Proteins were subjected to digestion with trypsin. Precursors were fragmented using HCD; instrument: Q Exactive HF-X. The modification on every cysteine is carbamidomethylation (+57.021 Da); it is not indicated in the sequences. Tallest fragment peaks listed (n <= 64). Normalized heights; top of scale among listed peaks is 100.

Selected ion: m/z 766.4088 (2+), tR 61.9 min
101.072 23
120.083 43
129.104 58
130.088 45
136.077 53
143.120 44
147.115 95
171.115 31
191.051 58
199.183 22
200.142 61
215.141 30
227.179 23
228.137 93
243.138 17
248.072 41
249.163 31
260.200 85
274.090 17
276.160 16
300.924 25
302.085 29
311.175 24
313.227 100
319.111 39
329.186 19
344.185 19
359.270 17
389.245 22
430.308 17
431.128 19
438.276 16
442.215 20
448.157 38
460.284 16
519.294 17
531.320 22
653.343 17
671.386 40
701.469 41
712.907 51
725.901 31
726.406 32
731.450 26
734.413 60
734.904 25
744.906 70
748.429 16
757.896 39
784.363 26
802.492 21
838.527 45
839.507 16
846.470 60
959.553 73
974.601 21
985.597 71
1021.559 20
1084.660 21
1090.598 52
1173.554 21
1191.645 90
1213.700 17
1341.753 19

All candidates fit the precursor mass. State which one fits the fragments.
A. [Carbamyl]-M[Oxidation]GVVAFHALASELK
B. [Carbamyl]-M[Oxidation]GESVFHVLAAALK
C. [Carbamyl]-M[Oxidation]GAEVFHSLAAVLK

C, that is, [Carbamyl]-M[Oxidation]GAEVFHSLAAVLK.

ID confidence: 0.90
Annotated peaks:
147.115	y1
260.200	y2
359.270	y3
430.308	y4
701.469	y7
838.527	y8
985.597	y9
1084.660	y10
1213.700	y11
671.386	y13++
191.051	b1
248.072	b2
319.111	b3
448.157	b4
1173.554	b11
129.104	y1-H2O
130.088	y1-NH3
734.413	precursor-CH4SO++
757.896	precursor-NH3++
120.083	imm(F)